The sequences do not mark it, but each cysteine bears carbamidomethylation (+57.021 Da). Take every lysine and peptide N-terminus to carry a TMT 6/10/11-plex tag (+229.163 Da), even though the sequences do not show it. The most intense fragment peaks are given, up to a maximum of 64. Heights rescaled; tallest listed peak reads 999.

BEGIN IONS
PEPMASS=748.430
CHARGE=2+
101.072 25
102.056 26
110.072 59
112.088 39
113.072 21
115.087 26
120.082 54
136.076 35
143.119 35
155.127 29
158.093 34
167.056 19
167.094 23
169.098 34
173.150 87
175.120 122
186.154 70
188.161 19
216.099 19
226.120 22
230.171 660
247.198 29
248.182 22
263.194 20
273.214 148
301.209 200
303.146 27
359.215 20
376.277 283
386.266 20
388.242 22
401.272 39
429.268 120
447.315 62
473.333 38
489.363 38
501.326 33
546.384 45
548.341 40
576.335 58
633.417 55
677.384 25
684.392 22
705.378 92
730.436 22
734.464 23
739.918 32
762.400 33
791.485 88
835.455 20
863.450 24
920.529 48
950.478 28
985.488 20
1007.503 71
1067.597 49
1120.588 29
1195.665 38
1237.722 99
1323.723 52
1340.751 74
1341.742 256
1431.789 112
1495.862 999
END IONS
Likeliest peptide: AQFEGTSGIK, probability 0.99
Modifications: only the fixed ones; Calculated monoisotopic mass: 1494.8448 Da; Intensity explained: 67%; Bond coverage: 9 of 9; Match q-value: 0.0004; Species: Cupriavidus necator; Measured neutral mass: 1494.845 Da
Fragment matches: 376.277 (y1+); 489.363 (y2+); 546.384 (y3+); 633.417 (y4+); 734.464 (y5+); 791.485 (y6+); 920.529 (y7+); 1067.597 (y8+); 1195.665 (y9+); 301.209 (b1+); 429.268 (b2+); 576.335 (b3+); 705.378 (b4+); 762.400 (b5+); 863.450 (b6+); 950.478 (b7+); 1007.503 (b8+); 1120.588 (b9+); 273.214 (a1+); 401.272 (a2+); 548.341 (a3+); 677.384 (a4+); 835.455 (a6+); 739.918 (precursor-NH3++); 1495.862 (precursor+); 101.072 (immonium Q); 102.056 (immonium E); 120.082 (immonium F); 230.171 (intact tag)

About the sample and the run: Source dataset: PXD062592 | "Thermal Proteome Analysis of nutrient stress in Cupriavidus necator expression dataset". Sample organism: Cupriavidus necator H16. The sample: strain: H16; material: cells. Digested with trypsin. Acquired on Q Exactive. Processing: isotope clusters collapsed and converted to charge 1; other peaks left as measured.